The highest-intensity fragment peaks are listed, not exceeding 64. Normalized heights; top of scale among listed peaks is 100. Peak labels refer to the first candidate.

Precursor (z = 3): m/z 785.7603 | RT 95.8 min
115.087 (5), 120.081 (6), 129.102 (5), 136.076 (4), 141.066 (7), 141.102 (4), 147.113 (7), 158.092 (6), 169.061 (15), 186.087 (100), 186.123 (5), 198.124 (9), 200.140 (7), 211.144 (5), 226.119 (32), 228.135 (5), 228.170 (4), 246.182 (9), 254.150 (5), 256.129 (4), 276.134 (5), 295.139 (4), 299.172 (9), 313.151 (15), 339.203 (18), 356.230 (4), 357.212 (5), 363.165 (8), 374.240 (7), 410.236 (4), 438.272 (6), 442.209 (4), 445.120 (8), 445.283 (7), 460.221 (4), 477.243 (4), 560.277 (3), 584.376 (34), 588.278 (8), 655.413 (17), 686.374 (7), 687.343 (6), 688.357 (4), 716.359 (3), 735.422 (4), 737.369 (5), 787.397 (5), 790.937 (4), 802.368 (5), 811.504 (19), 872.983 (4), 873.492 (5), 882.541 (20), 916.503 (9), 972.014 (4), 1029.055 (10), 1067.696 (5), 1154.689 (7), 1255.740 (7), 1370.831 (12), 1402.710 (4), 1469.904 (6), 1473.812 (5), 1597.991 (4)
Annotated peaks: immonium F = 120.081, y1-H2O = 129.102, y1 = 147.113, a2 = 158.092, b2-NH3 = 169.061, b2 = 186.087, int PQ-CO = 198.124, int NL-CO = 200.140, int LP = 211.144, int PQ = 226.119, int NL = 228.135, y2-H2O = 228.170, y2 = 246.182, int FQ = 276.134, int PQS-H2O = 295.139, b3 = 299.172, int PQS = 313.151, int LPQ = 339.203, y3-H2O = 356.230, y3-NH3 = 357.212, int QSF = 363.165, y3 = 374.240, int PLQV = 438.272, int PQSF = 460.221, y5 = 584.376, int PQSFQ = 588.278, y6 = 655.413, y19+++ = 686.374, int PQSFQV = 687.343, y14++ = 735.422, b13++ = 737.369, y15-NH3++ = 790.937, y8 = 811.504, y16++ = 872.983, y16++ M+1 = 873.492, y9 = 882.541, y17++ = 916.503, y18-NH3++ = 972.014, y19++ = 1029.055, y11 = 1154.689, y12 = 1255.740
Possible peptides:
* ANLPQSFQVDTSK(cam)AGVAPLQVK - 0.75
* another sequence or form - 0.25

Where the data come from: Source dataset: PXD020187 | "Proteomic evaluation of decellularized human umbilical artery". The sample was prepared from Homo sapiens. Sample details: material: umbilical artery; treatment: native (not decellularized). Proteolysis: trypsin. Measured on LTQ (HCD).